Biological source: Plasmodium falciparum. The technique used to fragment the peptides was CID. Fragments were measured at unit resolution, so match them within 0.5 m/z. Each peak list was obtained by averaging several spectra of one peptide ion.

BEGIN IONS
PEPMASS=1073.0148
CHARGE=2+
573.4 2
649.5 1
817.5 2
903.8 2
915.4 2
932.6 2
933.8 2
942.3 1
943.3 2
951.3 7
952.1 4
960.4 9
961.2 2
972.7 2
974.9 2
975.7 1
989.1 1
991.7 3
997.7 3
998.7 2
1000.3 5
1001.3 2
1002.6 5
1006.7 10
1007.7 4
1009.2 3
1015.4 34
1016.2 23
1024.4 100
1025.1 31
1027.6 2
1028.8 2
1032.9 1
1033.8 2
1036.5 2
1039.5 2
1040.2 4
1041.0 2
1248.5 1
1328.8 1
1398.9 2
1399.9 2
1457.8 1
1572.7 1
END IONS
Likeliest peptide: NSSKYS[Phospho]PQKLDEDKNAIK
Confidence in the match: 0.55
Competing matches: NS[Phospho]SKYSPQKLDEDKNAIK [0.15]; NSS[Phospho]KYSPQKLDEDKNAIK [0.15]; NSSKY[Phospho]SPQKLDEDKNAIK [0.10]
The site of the modification is ambiguous.
Ion assignments, assuming the first: y5 at 573.4 | b6-H3PO4 at 649.5 | y7 at 817.5 | y8 at 932.6 | y8 M+1 at 933.8 | b17-H3PO4 2+ at 951.3 | b17 2+ at 1000.3 | b9-H3PO4 at 1002.6 | precursor-H3PO4 2+ at 1024.4 | y9-NH3 at 1028.8 | b13 at 1572.7